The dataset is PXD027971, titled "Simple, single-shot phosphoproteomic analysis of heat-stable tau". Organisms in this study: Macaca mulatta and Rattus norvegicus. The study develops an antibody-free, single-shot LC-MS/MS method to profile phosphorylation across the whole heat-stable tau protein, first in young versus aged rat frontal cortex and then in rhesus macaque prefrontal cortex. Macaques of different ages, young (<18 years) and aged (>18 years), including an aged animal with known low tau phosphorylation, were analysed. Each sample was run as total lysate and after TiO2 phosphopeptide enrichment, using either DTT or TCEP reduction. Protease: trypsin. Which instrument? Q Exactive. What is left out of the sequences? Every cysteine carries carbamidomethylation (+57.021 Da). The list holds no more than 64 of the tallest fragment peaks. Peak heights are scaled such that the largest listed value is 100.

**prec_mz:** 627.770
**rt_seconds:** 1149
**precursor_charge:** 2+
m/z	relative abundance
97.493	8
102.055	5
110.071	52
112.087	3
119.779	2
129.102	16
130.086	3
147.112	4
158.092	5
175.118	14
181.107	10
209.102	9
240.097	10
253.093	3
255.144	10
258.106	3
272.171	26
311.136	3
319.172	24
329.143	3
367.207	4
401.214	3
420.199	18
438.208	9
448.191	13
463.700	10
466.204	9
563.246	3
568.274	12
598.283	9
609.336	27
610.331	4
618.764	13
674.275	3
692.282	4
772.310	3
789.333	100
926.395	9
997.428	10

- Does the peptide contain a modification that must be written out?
  Negative.

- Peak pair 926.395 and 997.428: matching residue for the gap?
  The gap equals 71.033 and corresponds to alanine (A), which has a residue mass of 71.037.

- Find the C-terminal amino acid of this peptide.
  Arginine, written R.

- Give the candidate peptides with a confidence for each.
  EQAHPEEDSGR
Assignment confidence: 99%
Other contenders: n/a

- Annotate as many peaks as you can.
  789.333: y7
110.071: imm H
319.172: y3
175.118: y1
618.764: parent-H2O(2+)
448.191: b4-H2O
463.700: y8(2+)
997.428: y9
181.107: int AH-CO
240.097: b2-H2O
438.208: a4
466.204: b4
209.102: int AH
926.395: y8
158.092: y1-NH3
102.055: a1
692.282: y6
311.136: b3-H2O
772.310: y7-NH3
329.143: b3
563.246: b5
112.087: imm R-NH3
674.275: y6-H2O
258.106: b2

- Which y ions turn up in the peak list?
  y1, y3, y6, y7, y8 and y9.

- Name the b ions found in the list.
  b2, b3, b4 and b5.